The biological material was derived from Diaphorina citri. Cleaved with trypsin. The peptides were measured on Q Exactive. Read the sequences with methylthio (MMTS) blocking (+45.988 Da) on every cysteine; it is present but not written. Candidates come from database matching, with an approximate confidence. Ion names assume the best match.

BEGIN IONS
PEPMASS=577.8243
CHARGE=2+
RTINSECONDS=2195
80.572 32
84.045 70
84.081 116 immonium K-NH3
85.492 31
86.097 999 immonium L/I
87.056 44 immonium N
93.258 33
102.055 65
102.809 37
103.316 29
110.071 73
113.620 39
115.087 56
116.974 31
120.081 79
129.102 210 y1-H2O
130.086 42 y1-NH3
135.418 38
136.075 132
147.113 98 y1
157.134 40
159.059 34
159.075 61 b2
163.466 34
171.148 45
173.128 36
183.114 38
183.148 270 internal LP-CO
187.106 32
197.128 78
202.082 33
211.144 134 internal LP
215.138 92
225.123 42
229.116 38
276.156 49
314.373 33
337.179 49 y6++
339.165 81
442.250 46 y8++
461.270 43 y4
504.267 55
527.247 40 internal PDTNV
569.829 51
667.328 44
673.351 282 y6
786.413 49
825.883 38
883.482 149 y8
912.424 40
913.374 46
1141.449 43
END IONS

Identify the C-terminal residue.
K, that is, lysine.

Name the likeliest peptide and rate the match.
1) TGLPLPDTNVK	secure, 99%

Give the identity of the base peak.
That peak, m/z 86.097, is immonium L/I: the immonium ion of leucine or isoleucine.

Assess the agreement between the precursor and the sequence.
We calculate m/z 577.8244, so the error is -0.2 ppm.

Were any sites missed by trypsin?
Missed sites: 0.